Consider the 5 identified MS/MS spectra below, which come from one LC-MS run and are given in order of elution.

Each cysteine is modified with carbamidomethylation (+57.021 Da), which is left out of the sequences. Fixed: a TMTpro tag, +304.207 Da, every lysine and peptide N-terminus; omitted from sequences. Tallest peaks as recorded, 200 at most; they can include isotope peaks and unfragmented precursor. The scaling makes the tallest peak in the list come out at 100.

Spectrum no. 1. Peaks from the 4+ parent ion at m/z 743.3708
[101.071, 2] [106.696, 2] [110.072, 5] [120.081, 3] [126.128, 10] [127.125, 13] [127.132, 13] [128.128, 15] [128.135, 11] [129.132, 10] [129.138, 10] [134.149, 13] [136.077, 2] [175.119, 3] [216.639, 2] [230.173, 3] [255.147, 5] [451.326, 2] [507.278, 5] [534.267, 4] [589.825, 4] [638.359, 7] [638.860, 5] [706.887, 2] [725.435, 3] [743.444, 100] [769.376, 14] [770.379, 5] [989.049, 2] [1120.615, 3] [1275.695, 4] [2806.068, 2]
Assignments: 128.128 reporter; 769.376 b(4); 127.132 reporter; 134.149 reporter; 127.125 reporter; 128.135 reporter; 126.128 reporter; 129.132 reporter; 129.138 reporter; 638.359 y(9)²⁺; 110.072 H immonium; 638.860 y(9)²⁺ M+1; 770.379 b(4) M+1; 507.278 b(2); 1275.695 y(9); 534.267 y(5); 589.825 y(8)²⁺; 175.119 y(1); 120.081 F immonium; 101.071 Q immonium; 706.887 y(10)²⁺; 136.077 Y immonium
Call: SDFDPGQDTYQHPPKDSSGQR - fairly confident
Modifications: only the fixed ones
Chemical formula: C115[13C]14H194N32[15N]4O44
Precursor error: +4.7 ppm
Explained intensity: 56%
Protein match: Aconitate hydratase, mitochondrial (Aco2, Q99KI0)
Residues: 535-555

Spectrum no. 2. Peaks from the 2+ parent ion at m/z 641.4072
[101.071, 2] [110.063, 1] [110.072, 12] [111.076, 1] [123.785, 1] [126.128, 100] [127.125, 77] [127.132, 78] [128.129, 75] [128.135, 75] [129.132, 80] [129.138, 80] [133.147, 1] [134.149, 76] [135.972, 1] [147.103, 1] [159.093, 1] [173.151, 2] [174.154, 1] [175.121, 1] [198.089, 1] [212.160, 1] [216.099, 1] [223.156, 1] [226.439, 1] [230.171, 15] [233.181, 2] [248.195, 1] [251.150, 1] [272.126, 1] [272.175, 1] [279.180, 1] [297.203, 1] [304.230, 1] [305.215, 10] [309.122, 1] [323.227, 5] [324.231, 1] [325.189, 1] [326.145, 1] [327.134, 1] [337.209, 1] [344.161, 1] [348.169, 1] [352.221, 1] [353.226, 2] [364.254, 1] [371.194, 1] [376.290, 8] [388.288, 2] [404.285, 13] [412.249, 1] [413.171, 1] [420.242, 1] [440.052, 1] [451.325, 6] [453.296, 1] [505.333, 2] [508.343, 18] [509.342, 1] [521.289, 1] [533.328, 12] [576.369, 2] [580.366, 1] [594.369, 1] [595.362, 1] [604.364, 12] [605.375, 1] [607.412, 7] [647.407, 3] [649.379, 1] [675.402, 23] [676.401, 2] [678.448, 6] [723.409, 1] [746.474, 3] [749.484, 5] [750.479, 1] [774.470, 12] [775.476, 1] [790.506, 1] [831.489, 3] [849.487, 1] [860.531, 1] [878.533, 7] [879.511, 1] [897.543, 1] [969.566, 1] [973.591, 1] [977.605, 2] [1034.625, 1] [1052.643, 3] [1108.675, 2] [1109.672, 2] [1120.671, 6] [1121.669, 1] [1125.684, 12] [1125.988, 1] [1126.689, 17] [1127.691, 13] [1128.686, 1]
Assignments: 126.128 reporter; 129.138 reporter; 129.132 reporter; 127.132 reporter; 127.125 reporter; 134.149 reporter; 128.129 reporter; 128.135 reporter; 675.402 b(4); 508.343 y(2); 404.285 b(1); 604.364 b(3); 774.470 b(5); 533.328 b(2); 305.215 intact tag; 376.290 a(1); 878.533 y(6); 607.412 y(3); 451.325 y(1); 678.448 y(4); 749.484 y(5); 647.407 a(4); 746.474 a(5); 831.489 b(6); 676.401 b(4) M+1; 505.333 a(2); 576.369 a(3); 133.147 reporter; 272.126 int EAA; 775.476 b(5) M+1; 371.194 int EAAV; 509.342 y(2) M+1
Call: VEAAVGK - confident
Modifications: only the fixed ones
Chemical formula: C45[13C]14H102N10[15N]4O16
Precursor error: +3.8 ppm
Explained intensity: 85%
Protein match: Glutathione S-transferase theta-1 (Gstt1, Q64471)
Residues: 198-204

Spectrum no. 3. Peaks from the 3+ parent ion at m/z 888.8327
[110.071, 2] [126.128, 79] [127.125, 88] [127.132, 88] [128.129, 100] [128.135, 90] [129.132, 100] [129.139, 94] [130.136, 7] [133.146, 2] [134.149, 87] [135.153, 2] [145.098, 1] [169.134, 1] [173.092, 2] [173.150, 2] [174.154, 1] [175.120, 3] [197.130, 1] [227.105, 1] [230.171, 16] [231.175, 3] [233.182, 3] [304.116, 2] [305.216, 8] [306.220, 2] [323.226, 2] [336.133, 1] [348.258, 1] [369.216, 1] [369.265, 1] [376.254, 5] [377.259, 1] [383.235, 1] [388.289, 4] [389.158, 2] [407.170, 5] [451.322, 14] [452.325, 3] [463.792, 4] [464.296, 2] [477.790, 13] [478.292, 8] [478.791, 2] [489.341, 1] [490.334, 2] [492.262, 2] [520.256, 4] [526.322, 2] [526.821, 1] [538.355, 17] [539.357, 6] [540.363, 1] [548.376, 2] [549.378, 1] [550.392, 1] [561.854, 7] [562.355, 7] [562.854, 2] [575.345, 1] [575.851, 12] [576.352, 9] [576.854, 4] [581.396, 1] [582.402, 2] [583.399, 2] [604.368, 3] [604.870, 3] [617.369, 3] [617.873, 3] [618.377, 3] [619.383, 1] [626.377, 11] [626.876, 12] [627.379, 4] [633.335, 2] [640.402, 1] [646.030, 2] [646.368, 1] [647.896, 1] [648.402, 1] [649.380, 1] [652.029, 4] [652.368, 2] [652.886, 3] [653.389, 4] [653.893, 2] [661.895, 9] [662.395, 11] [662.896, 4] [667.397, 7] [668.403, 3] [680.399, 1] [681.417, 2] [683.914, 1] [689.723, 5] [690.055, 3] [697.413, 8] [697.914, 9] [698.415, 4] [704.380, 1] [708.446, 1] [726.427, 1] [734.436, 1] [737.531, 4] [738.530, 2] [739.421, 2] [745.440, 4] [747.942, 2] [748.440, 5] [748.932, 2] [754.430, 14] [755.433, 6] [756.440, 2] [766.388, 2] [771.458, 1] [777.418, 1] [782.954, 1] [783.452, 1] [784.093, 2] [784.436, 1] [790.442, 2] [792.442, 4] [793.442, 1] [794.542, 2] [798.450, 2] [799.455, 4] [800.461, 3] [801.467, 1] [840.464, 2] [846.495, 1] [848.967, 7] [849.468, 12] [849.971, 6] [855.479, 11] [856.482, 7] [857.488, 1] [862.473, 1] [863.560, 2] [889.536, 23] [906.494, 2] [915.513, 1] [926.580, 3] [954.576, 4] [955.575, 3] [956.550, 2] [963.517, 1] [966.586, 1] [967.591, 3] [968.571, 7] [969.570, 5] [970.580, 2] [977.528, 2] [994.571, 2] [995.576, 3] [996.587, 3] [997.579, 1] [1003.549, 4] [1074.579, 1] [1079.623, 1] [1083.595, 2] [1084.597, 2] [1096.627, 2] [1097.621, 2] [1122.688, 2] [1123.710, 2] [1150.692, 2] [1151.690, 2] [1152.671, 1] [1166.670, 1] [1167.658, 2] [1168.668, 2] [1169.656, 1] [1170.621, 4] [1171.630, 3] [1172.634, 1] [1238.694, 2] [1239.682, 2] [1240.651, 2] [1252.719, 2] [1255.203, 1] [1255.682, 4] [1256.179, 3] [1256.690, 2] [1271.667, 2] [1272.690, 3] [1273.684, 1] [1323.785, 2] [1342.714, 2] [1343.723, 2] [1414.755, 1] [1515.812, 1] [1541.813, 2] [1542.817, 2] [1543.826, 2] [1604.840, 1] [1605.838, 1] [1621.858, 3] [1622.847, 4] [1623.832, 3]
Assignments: 129.132 reporter; 128.129 reporter; 129.139 reporter; 128.135 reporter; 127.132 reporter; 127.125 reporter; 134.149 reporter; 126.128 reporter; 538.355 y(2); 754.430 y(4); 451.322 y(1); 477.790 b(3)²⁺; 575.851 b(5)²⁺; 849.468 b(11)²⁺ M+1; 626.876 b(6)²⁺ M+1; 626.377 b(6)²⁺; 662.395 b(7)²⁺ M+1; 855.479 y(5); 697.914 b(8)²⁺ M+1; 661.895 b(7)²⁺; 576.352 b(5)²⁺ M+1; 697.413 b(8)²⁺; 478.292 b(3)²⁺ M+1; 305.216 intact tag; 848.967 b(11)²⁺; 856.482 y(5) M+1; 968.571 y(6); 130.136 reporter; 667.397 y(3); 755.433 y(4) M+1; 539.357 y(2) M+1; 849.971 b(11)²⁺ M+2; 969.570 y(6) M+1; 698.415 b(8)²⁺ M+2; 662.896 b(7)²⁺ M+2; 627.379 b(6)²⁺ M+2; 653.389 b(7)-NH3²⁺; 954.576 b(3); 737.531 b(1); 576.854 b(5)²⁺ M+2; 1170.621 y(8); 617.873 b(6)-H2O²⁺ M+1; 668.403 y(3) M+1; 618.377 b(6)-H2O²⁺ M+2; 1171.630 y(8) M+1; 955.575 b(3) M+1; 452.325 y(1) M+1; 652.886 b(7)-H2O²⁺; 926.580 a(3); 617.369 b(6)-H2O²⁺; 747.942 b(9)²⁺; 1271.667 y(9); 1083.595 y(7); 1084.597 y(7) M+1; 1150.692 b(5); 133.146 reporter; 1343.723 y(10) M+1; 1342.714 y(10); 478.791 b(3)²⁺ M+2; 1151.690 b(5) M+1; 653.893 b(7)-NH3²⁺ M+1; 526.322 b(4)²⁺; 739.421 b(9)-NH3²⁺; 840.464 b(11)-NH3²⁺; 756.440 y(4) M+2; 970.580 y(6) M+2; 306.220 intact tag M+1; 173.092 int TA; 738.530 b(1) M+1; 135.153 reporter; 794.542 b(2); 304.116 int TSD; 369.265 b(1)²⁺; 857.488 y(5) M+2; 1172.634 y(8) M+2; 649.380 y(3)-H2O; 540.363 y(2) M+2; 526.821 b(4)²⁺ M+1; 197.130 int PV; 369.216 int PVTA; 169.134 int PV-CO; 145.098 int TA-CO
Call: KGCPVTAATSDLTSESK - confident
Modifications: only the fixed ones
Chemical formula: C95[13C]21H197N23[15N]6O38S
Precursor error: +5.3 ppm
Explained intensity: 79%
Protein match: Holocytochrome c-type synthase (Hccs, P53702)
Residues: 37-53

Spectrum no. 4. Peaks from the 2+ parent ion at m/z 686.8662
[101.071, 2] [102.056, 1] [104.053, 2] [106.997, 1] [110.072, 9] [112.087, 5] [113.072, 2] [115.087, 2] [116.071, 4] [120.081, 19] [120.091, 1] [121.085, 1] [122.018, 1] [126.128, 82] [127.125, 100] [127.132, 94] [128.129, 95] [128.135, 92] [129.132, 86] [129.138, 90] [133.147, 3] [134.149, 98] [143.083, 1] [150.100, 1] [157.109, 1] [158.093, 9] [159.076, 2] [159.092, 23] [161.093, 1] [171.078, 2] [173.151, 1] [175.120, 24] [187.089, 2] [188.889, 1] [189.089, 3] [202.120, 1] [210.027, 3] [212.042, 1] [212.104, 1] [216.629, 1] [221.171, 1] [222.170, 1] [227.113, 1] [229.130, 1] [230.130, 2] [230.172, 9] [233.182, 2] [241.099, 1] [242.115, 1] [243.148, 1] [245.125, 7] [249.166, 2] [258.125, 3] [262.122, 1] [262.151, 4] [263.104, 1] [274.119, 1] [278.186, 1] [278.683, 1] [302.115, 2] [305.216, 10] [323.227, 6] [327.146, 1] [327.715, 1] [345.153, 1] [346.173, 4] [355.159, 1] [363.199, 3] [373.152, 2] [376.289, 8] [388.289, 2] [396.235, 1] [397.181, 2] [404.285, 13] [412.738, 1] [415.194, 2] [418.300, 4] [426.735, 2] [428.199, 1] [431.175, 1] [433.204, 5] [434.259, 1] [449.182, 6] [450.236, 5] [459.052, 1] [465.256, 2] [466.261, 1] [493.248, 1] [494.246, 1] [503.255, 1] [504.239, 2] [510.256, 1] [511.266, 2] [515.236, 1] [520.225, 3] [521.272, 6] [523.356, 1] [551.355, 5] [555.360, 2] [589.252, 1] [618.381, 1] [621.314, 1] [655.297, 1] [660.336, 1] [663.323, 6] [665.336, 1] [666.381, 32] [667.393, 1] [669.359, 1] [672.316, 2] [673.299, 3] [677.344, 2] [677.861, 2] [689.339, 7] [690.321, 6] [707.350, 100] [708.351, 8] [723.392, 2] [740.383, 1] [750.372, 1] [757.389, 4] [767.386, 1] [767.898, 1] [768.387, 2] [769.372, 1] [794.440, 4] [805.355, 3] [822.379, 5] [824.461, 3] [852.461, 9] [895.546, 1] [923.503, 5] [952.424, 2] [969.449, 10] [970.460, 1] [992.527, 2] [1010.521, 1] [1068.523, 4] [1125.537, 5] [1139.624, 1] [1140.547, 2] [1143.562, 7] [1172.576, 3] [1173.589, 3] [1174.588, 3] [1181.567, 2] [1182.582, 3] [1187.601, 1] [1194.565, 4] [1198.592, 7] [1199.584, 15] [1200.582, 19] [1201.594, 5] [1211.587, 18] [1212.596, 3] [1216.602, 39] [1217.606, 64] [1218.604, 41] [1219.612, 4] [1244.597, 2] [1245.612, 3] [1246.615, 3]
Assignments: 127.125 reporter; 707.350 y(6); 134.149 reporter; 128.129 reporter; 127.132 reporter; 128.135 reporter; 129.138 reporter; 129.132 reporter; 126.128 reporter; 666.381 b(3); 175.120 y(1); 159.092 W immonium; 120.081 F immonium; 404.285 b(1); 969.449 y(8); 305.216 intact tag; 852.461 b(4); 158.093 y(1)-NH3; 376.289 a(1); 708.351 y(6) M+1; 689.339 y(6)-H2O; 245.125 y(2)-NH3; 690.321 y(6)-NH3; 521.272 y(5); 449.182 int FDW; 822.379 y(7); 923.503 b(5); 433.204 y(4)-NH3; 450.236 y(4); 112.087 R-NH3 immonium; 551.355 b(2); 346.173 y(3)-NH3; 262.151 y(2); 520.225 int FDWA; 805.355 y(7)-NH3; 133.147 reporter; 189.089 int ST; 258.125 int WA; 363.199 y(3); 302.115 int DW; 373.152 int DWA; 504.239 y(5)-NH3; 992.527 b(6)-H2O; 677.861 precursor-H2O²⁺; 159.076 int AS; 230.130 int WA-CO; 952.424 y(8)-NH3; 171.078 int ST-H2O; 121.085 F immonium M+1; 1010.521 b(6); 274.119 int DW-CO; 970.460 y(8) M+1; 263.104 int FD; 503.255 y(5)-H2O; 523.356 a(2); 157.109 y(1)-H2O; 161.093 int ST-CO
Call: VFDWASTSR - confident
Modifications: only the fixed ones
Chemical formula: C56[13C]7H94N14[15N]2O18
Precursor error: +5.2 ppm
Explained intensity: 73%
Protein match: ATPase family AAA domain-containing protein 3A (Atad3a, Q925I1)
Residues: 394-402

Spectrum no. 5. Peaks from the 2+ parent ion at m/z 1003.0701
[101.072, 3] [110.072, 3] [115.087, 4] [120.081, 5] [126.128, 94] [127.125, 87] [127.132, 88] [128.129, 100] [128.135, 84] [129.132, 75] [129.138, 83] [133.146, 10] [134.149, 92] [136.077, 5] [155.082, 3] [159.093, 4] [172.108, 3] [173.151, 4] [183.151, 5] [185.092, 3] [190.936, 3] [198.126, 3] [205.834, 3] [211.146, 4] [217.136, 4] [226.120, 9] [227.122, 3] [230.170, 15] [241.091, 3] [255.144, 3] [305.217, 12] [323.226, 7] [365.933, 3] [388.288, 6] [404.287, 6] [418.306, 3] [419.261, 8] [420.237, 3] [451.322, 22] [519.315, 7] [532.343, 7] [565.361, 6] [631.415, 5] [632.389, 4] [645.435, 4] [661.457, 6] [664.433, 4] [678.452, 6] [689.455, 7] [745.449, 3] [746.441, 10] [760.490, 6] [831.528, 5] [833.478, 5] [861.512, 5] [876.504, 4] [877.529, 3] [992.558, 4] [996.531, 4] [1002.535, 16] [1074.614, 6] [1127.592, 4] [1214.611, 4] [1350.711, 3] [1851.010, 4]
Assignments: 128.129 reporter; 126.128 reporter; 134.149 reporter; 127.132 reporter; 127.125 reporter; 128.135 reporter; 129.138 reporter; 129.132 reporter; 451.322 y(1); 305.217 intact tag; 133.146 reporter; 746.441 b(4); 419.261 b(1); 532.343 b(2); 565.361 y(2); 678.452 y(3); 833.478 b(5); 631.415 b(3); 136.077 Y immonium; 1214.611 b(8); 1127.592 b(7); 996.531 b(6)
Call: NLVDSYMSIINK - confident
Modifications: only the fixed ones
Chemical formula: C77[13C]14H151N17[15N]4O26S
Precursor error: +2.3 ppm
Explained intensity: 79%
Protein match: Dynamin-3 (Dnm3, Q8BZ98)
Residues: 658-669

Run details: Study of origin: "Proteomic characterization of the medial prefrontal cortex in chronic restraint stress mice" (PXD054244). organism=Mus musculus. The sample: material: medial prefrontal cortex. Proteolytic enzyme: trypsin. The data come from Orbitrap Fusion Lumos.